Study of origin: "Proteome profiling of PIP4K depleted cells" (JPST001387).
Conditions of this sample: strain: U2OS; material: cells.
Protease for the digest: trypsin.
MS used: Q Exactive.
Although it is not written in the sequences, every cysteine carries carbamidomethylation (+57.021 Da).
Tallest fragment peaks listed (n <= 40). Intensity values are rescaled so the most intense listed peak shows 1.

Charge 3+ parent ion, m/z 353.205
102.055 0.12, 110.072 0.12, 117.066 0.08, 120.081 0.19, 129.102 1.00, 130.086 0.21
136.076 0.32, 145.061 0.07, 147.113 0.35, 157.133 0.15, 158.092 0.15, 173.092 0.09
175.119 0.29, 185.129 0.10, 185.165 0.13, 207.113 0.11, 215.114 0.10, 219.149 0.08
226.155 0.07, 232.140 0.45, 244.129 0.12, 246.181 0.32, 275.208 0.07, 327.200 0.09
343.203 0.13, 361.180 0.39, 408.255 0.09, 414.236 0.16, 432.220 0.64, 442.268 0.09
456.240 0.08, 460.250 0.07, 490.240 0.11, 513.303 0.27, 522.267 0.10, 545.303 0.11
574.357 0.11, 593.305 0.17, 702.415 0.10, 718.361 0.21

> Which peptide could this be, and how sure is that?
DKVVALAEGR [very high, 99%]

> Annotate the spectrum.
mz,ion
102.055,immonium E
158.092,y1-NH3
175.119,y1
215.114,y2-NH3
232.140,y2
244.129,b2
361.180,y3
432.220,y4
442.268,b4
513.303,b5
545.303,y5

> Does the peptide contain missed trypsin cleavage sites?
The chain stayed uncut after K2, which makes 1.

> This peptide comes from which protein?
ADP-ribosylation factor GTPase-activating protein 1 (ARFGAP1, Q8N6T3), residues 113 to 122.

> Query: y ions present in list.
y1, y2, y3, y4 and y5.